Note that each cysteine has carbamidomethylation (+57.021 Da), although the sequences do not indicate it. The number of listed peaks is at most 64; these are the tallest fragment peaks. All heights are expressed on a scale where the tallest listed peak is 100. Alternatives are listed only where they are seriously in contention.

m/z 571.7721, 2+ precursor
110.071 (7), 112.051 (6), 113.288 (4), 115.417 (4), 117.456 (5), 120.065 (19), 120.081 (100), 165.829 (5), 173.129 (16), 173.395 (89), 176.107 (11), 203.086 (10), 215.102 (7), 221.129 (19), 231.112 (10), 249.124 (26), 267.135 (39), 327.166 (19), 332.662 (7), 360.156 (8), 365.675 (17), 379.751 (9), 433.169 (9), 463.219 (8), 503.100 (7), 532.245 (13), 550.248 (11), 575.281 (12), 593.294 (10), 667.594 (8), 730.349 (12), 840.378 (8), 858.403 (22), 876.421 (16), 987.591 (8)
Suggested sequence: FTVDSPTQFT (99%)
PTMs: none
Molecular formula: C52H75N11O18
Share of listed intensity explained: 59%
Backbone bonds with an ion: 5 of 9
Protein: Bacterial extracellular solute-binding protein (FEAC_02050, A0A0D8FX36)
Location: 162-171
Observed mass: 1141.530 Da
Specificity: one end was not made by the enzyme
Residues the ladder does not order: F1-T2, V3-D4, P6-Q8
Fragment annotation:
110.071 7 unknown
112.051 6 unknown
113.288 4 unknown
115.417 4 unknown
117.456 5 unknown
120.065 19 y1
120.081 100 imm F
165.829 5 unknown
173.129 16 unknown
173.395 89 unknown
176.107 11 unknown
203.086 10 unknown
215.102 7 int. VD
221.129 19 a2
231.112 10 b2-18
249.124 26 b2
267.135 39 y2
327.166 19 int. PTQ
332.662 7 unknown
360.156 8 unknown
365.675 17 unknown
379.751 9 unknown
433.169 9 unknown
463.219 8 b4
503.100 7 unknown
532.245 13 b5-18
550.248 11 b5
575.281 12 y5-18
593.294 10 y5
667.594 8 unknown
730.349 12 b7-18
840.378 8 unknown
858.403 22 b8-18
876.421 16 b8
987.591 8 unknown

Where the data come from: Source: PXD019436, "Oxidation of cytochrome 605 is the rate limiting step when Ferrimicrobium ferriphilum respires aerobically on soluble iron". organism=Ferrimicrobium acidiphilum DSM 19497. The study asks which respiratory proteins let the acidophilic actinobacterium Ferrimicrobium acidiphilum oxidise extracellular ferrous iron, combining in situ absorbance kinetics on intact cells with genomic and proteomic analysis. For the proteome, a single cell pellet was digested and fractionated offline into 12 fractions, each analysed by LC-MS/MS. The sample: run type: fraction series; strain: DSM 19497; material: cells; fraction: basic reverse phase fraction 08. The enzyme used for digestion was trypsin. Peptides were fragmented with HCD and the spectra were recorded on Orbitrap Fusion.